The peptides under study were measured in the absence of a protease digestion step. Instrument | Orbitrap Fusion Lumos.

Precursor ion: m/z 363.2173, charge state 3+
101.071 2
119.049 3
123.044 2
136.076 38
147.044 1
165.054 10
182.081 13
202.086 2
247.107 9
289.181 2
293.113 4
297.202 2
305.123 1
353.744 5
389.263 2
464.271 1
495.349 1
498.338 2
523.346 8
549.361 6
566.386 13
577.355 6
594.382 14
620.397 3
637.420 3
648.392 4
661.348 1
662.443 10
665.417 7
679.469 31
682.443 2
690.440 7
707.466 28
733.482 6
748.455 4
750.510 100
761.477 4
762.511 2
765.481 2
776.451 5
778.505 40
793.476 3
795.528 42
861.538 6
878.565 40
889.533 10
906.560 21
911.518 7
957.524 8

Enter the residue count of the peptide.
Residue count: 9.

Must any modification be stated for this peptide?
No modification to report.

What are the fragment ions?
101.071 immonium Q, 136.076 immonium Y, 182.081 y1+, 289.181 b5-NH3++, 293.113 y2-NH3+, 495.349 a4+, 523.346 b4+, 566.386 a5+, 577.355 b5-NH3+, 594.382 b5+, 665.417 internal-PRRALA, 679.469 a6+, 690.440 b6-NH3+, 707.466 b6+, 750.510 a7+, 761.477 b7-NH3+, 778.505 b7+, 878.565 a8+, 889.533 b8-NH3+, 906.560 b8+, 957.524 y8-NH3+

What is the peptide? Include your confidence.
LPRRALAQY - 99%